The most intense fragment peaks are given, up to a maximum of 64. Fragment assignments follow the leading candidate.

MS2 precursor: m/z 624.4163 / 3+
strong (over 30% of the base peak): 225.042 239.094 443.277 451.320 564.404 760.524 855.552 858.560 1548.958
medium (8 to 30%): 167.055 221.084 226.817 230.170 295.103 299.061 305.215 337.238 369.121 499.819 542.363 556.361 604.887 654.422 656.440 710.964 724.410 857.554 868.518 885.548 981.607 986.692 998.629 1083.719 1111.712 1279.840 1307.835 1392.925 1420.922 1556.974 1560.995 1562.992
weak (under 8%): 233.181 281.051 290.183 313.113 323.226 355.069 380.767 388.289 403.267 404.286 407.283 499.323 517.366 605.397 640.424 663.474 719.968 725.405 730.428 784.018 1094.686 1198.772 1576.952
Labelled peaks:
b5(2+) 443.277
y4 760.524
y1 451.320
y2 564.404
a5 857.554
b9(2+) 654.422
b7(2+) 556.361
b6(2+) 499.819
b7 1111.712
b5 885.548
b8(2+) 604.887
b9 1307.835
a10 1392.925
a9 1279.840
b5-NH3 868.518
y6 986.692
b10(2+) 710.964
a7 1083.719
b10 1420.922
b6 998.629
b3-NH3 656.440
y7-H2O(2+) 542.363
b6-NH3 981.607
b3(2+) 337.238
whole tag 305.215
y3 663.474
b1 404.286
b7-NH3 1094.686
b2 517.366
y4(2+) 380.767
y8 1198.772
Shortlist:
1. [TMTpro]-VIRPDILPVIK[TMTpro], probability 99%
Mods: a TMTpro tag on the N-terminus and a TMTpro tag on K11
Calculated mass: 1870.2265 Da
Matched intensity: 50%
Bond coverage: 9 of 10
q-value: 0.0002
Observed mass: 1870.227 Da

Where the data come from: The protease here was trypsin. The spectra were recorded on Orbitrap Fusion Lumos.